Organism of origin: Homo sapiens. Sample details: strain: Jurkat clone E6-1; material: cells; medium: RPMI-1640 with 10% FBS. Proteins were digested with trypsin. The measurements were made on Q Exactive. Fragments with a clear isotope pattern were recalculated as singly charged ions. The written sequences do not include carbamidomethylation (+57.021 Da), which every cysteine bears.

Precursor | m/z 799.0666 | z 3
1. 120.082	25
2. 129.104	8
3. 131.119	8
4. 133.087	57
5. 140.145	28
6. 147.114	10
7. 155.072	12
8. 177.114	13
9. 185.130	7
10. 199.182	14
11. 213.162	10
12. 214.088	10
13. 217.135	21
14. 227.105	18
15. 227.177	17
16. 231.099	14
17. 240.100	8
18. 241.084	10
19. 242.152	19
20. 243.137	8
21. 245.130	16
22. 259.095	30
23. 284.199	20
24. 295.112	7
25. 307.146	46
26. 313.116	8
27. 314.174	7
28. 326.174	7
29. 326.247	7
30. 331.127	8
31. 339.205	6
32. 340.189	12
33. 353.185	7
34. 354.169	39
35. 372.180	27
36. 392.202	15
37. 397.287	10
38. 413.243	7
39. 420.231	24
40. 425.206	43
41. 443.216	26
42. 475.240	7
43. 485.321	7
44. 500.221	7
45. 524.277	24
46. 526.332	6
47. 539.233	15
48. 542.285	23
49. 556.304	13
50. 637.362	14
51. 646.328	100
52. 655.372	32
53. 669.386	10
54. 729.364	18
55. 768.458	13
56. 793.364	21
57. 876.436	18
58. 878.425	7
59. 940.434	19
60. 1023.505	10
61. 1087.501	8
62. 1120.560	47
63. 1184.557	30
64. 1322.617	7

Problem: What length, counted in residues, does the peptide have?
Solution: 20 residues long.

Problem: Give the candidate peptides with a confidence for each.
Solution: {"EELAVLLLQSDPFFM(+15.99)PEICK": 0.99}

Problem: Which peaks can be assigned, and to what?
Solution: [(646.328, "y5+"), (1120.560, "y9-CH4SO+"), (307.146, "y2+"), (425.206, "b4-H2O+"), (354.169, "b3-H2O+"), (655.372, "b6+"), (259.095, "b2+"), (1184.557, "y9+"), (372.180, "b3+"), (443.216, "b4+"), (120.082, "immonium F"), (420.231, "y3+"), (524.277, "b5-H2O+"), (542.285, "b5+"), (217.135, "internal PF-CO"), (793.364, "y6+"), (284.199, "internal LAV"), (242.152, "internal LQ"), (940.434, "y7+"), (729.364, "y6-CH4SO+"), (876.436, "y7-CH4SO+"), (227.105, "internal PE"), (227.177, "internal LL"), (245.130, "internal PF"), (392.202, "internal PFF"), (539.233, "internal PFFM(+15.99)"), (637.362, "b6-H2O+"), (231.099, "a2+"), (199.182, "internal LL-CO"), (768.458, "b7+"), (340.189, "internal PEI"), (241.084, "b2-H2O+"), (213.162, "internal VL"), (147.114, "y1+"), (1023.505, "y8-CH4SO+"), (397.287, "internal LAVL"), (313.116, "internal QSD-H2O"), (331.127, "internal QSD"), (243.137, "internal EL"), (1087.501, "y8+"), (129.104, "y1-H2O+"), (1322.617, "y11-CH4SO+"), (500.221, "internal PEIC"), (314.174, "internal ELA"), (326.247, "internal VLL"), (413.243, "internal ELAV"), (185.130, "internal LA"), (295.112, "internal FM(+15.99)")]

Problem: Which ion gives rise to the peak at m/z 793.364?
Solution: m/z: 793.364 | Ion: y6+ | Description: the last 6 residues (MPEICK), charge 1+

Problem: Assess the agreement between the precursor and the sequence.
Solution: Since the calculated m/z is 799.0690, the error works out to -3.0 ppm.

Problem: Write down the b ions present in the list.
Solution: b2, b3, b4, b5, b6 and b7.